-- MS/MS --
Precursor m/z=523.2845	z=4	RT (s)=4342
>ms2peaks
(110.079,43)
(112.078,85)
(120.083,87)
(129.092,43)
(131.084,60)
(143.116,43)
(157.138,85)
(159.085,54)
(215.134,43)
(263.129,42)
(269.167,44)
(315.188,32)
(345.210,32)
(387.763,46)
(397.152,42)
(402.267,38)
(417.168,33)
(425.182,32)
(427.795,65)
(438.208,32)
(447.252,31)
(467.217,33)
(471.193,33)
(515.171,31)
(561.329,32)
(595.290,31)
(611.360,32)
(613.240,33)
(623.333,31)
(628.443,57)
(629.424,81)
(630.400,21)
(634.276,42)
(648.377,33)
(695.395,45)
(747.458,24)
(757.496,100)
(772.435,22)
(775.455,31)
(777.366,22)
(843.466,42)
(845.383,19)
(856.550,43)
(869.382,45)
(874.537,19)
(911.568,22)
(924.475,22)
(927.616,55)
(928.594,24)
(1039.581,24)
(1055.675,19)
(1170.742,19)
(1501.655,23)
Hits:
  ALEESAGDFDKAVEILRVK (90%)
Elemental formula: C92H152N24O31
Theoretical neutral mass: 2089.1055 Da
Share of listed intensity explained: 19%
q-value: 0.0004
Precursor neutral mass: 2089.109 Da
Residues the ladder does not order: A1-F9, I15-K19
Peak identities:
* 757.496 = y6
* 120.083 = Imm-F
* 628.443 = y5
* 927.616 = y8
* 856.550 = y7
* 772.435 = y14-NH3++
* 1055.675 = y9
* 1170.742 = y10

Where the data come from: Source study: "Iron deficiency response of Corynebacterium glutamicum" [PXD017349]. The sample is from Corynebacterium glutamicum ATCC 13032. The sample: strain: ATCC 13032; genotype: wild type; material: cells; medium: glucose minimal medium; time: late exponential phase; treatment: regular iron; dose: 36 µM iron. The protease here was trypsin. The experiment used TripleTOF 6600 as its mass spectrometer.